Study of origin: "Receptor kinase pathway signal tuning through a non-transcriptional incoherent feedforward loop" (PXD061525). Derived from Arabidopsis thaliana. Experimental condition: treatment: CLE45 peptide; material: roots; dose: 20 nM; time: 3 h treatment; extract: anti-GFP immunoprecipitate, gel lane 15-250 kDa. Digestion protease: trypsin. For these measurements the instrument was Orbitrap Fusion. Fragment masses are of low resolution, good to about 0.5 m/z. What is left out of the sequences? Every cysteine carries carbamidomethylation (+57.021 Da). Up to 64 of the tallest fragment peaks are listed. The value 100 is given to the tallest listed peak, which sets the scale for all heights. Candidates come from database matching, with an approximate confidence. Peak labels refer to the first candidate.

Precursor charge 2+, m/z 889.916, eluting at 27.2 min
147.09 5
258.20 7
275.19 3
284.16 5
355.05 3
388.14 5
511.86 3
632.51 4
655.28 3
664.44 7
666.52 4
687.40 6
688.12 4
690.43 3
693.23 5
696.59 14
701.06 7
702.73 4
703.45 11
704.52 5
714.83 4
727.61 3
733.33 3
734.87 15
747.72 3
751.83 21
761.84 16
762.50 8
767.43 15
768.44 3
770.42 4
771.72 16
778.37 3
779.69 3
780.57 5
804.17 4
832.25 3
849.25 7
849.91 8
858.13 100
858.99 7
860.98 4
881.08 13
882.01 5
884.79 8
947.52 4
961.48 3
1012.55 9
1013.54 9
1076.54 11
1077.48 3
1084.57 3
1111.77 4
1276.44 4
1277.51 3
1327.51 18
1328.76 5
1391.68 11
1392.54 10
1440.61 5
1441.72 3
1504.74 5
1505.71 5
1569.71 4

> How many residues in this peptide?
Its length is 15 residues.

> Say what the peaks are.
147.09 (y1); 258.20 (y2-NH3); 275.19 (y2); 284.16 (b3-H2O); 388.14 (y3); 632.51 (y5); 687.40 (b6-NH3); 696.59 (b12²⁺); 703.45 (y6); 804.17 (y13²⁺); 881.08 (prec-H2O²⁺); 947.52 (y8); 961.48 (b8); 1076.54 (b9); 1077.48 (b9 M+1); 1276.44 (b11); 1277.51 (b11 M+1); 1391.68 (b12); 1392.54 (b12 M+1); 1504.74 (b13); 1505.71 (b13 M+1)

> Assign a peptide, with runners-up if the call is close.
1) ATEVM[Oxidation]RQEDAEDLQK	high

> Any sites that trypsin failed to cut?
1 found, after R6.